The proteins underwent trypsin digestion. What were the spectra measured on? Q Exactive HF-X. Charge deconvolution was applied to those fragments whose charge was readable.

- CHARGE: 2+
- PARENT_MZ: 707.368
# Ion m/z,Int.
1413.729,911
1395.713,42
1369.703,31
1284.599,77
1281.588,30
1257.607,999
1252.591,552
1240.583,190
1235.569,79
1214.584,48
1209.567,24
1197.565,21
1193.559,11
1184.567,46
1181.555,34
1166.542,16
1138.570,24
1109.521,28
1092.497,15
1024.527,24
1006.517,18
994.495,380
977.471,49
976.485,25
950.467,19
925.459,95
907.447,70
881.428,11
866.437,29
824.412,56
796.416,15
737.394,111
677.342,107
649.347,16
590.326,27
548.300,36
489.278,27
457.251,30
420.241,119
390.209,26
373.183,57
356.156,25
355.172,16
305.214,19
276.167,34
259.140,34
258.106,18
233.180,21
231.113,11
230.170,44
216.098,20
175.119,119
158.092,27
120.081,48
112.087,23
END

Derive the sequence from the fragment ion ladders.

The precursor ion at m/z 707.368 carries charge 2+, so its neutral mass is 1412.721 Da.

Take water plus a proton (19.018) as the start and read the y series from the C-terminus:
y1 175.119: +156.101 = R
y2 276.167: +101.048 = T
y3 390.209: +114.042 = N
y4 489.278: +99.069 = V
y5 590.326: +101.048 = T
y6 737.394: +147.068 = F
y7 866.437: +129.043 = E
y8 994.495: +128.058 = Q
From the last y ion up to MH+: 419.23 = D with the terminal +304.21

b series, N-terminal residue first, counted from a proton (1.007):
b1 420.241: +419.234 = D with the terminal +304.21
b2 548.300: +128.059 = Q
b3 677.342: +129.042 = E
b4 824.412: +147.070 = F
b5 925.459: +101.047 = T
b6 1024.527: +99.068 = V
b7 1138.570: +114.043 = N
Last b ion to MH+ minus water: 257.15 = maybe R + T; order not shown

Match = (tmtpro)-DQEFTVNTR, mass (calc.) = 1412.722 Da.

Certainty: very strong
Assigned peaks: y1 (175.119), y2 (276.167), y3 (390.209), y4 (489.278), y5 (590.326), y6 (737.394), y7 (866.437), y8 (994.495), b1 (420.241), b2 (548.300), b3 (677.342), b4 (824.412), b5 (925.459), b6 (1024.527), b7 (1138.570), y1-NH3 (158.092), y2-NH3 (259.140), y3-NH3 (373.183), y8-H2O (976.485), y8-NH3 (977.471), b5-H2O (907.447), b6-H2O (1006.517), a3 (649.347), a4 (796.416), precursor (1413.729), imm. R-NH3 (112.087), imm. F (120.081), tag ion (305.214)